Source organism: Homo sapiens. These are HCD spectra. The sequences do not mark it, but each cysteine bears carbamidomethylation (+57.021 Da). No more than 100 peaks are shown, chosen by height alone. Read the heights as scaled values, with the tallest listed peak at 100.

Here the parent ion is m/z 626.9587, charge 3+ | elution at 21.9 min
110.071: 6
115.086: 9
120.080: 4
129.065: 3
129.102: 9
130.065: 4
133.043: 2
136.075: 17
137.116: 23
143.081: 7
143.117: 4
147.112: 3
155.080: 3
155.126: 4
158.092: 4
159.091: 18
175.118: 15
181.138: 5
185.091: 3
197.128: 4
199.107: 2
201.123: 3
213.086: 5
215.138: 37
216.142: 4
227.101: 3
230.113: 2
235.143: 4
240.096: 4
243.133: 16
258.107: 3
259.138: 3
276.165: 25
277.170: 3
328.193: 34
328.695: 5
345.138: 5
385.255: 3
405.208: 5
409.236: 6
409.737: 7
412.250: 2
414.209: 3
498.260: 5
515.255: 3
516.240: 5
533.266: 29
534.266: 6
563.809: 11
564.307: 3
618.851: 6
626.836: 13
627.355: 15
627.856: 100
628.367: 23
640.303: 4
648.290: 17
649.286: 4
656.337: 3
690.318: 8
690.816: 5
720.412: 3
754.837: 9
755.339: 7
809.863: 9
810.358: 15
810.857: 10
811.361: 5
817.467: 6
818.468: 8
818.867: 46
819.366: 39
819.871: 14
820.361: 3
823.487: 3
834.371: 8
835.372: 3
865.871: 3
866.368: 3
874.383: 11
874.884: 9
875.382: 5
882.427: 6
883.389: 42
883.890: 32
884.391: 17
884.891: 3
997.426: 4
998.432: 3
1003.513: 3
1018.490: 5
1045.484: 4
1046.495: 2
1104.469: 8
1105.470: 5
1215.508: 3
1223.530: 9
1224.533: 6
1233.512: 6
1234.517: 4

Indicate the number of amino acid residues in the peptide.
Residue count: 14.

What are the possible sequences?
IEQERPEYWDQETR
ID confidence: 99%

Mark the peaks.
136.075 (Y immonium) | 158.092 (y1-NH3) | 159.091 (W immonium) | 175.118 (y1) | 199.107 (internal PE-CO) | 215.138 (a2) | 216.142 (a2 M+1) | 227.101 (internal PE) | 230.113 (internal EQ-CO) | 240.096 (internal EQ-H2O) | 243.133 (b2) | 258.107 (internal EQ) | 259.138 (y2-NH3) | 276.165 (y2) | 277.170 (y2 M+1) | 405.208 (y3) | 414.209 (internal QER) | 515.255 (y4-H2O) | 516.240 (y4-NH3) | 533.266 (y4) | 534.266 (y4 M+1) | 648.290 (y5) | 656.337 (b5) | 690.318 (y10++) | 690.816 (y10++ M+1) | 754.837 (y11++) | 755.339 (y11++ M+1) | 809.863 (y12-H2O++) | 810.358 (y12-NH3++) | 810.857 (y12-NH3++ M+1) | 811.361 (y12-NH3++ M+2) | 818.867 (y12++) | 819.366 (y12++ M+1) | 819.871 (y12++ M+2) | 834.371 (y6) | 835.372 (y6 M+1) | 874.383 (y13-H2O++) | 874.884 (y13-H2O++ M+1) | 875.382 (y13-H2O++ M+2) | 882.427 (b7) | 883.389 (y13++) | 883.890 (y13++ M+1) | 884.391 (y13++ M+2) | 884.891 (y13++ M+3) | 997.426 (y7) | 998.432 (y7 M+1) | 1045.484 (b8) | 1046.495 (b8 M+1) | 1223.530 (y9) | 1224.533 (y9 M+1)

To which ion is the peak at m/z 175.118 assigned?
m/z 175.118 is assigned as y1, that is, the last residue (R), charge 1+.

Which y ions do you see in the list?
y1, y2, y3, y4, y5, y6, y7, y9, y10, y11, y12 and y13.